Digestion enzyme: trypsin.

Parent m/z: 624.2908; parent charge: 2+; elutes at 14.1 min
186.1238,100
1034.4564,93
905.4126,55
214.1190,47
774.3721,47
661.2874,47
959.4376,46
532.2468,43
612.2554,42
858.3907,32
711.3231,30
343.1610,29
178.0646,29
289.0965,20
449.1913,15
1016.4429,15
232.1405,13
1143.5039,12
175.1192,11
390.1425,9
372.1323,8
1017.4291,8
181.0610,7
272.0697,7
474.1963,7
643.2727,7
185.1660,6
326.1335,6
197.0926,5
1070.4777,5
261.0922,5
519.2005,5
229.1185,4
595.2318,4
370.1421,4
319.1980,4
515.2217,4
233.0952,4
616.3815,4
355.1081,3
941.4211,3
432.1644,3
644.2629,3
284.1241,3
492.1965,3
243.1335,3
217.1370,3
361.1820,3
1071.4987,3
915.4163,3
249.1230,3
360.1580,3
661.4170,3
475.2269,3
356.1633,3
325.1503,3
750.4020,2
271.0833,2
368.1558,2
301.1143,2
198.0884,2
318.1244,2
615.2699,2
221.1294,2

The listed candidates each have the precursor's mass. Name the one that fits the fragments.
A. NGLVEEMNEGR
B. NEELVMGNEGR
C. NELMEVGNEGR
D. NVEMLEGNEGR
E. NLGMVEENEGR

D = NVEMLEGNEGR. Per candidate, the matched b and y ions number 6 for A, 6 for B, 6 for C, 13 for D and 5 for E.

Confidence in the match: 99%
Peak assignments: y1 = 175.1192; a2 = 186.1238; b2-NH3 = 197.0926; b2 = 214.1190; internal VE = 229.1185; y2 = 232.1405; internal EM-CO = 233.0952; internal LE = 243.1335; internal EM = 261.0922; internal EGN = 301.1143; b3-H2O = 325.1503; b3-NH3 = 326.1335; b3 = 343.1610; internal VEM = 360.1580; y3 = 361.1820; b4 = 474.1963; y4 = 475.2269; y5-NH3 = 515.2217; y5 = 532.2468; y6-H2O = 643.2727; y6-NH3 = 644.2629; y6 = 661.2874; y7 = 774.3721; y8 = 905.4126; b9 = 1016.4429; y9-NH3 = 1017.4291; y9 = 1034.4564